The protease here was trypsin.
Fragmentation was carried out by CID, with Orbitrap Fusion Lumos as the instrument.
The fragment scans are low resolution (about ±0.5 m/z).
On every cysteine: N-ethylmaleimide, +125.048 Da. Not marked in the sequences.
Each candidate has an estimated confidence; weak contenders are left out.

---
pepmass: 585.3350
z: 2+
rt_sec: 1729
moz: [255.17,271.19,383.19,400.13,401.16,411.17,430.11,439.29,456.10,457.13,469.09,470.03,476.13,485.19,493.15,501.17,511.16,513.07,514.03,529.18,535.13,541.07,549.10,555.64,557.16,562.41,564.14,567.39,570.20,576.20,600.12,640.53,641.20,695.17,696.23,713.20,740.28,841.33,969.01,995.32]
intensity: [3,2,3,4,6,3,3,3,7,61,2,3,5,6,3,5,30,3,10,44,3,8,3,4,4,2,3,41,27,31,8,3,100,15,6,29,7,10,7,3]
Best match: LSQTVALPGQR, 99%
Modified residues: none | Formula: C50H88N16O16 | Precursor error: -0.8 ppm | Share of listed intensity explained: 73%
Peaks accounted for: 457.13 (y4), 570.20 (y5), 641.20 (y6), 740.28 (y7), 841.33 (y8), 485.19 (y9²⁺), 430.11 (b4), 529.18 (b5), 600.12 (b6), 713.20 (b7), 995.32 (b10), 511.16 (b5-H2O), 695.17 (b7-H2O), 501.17 (a5), 576.20 (parent-H2O²⁺)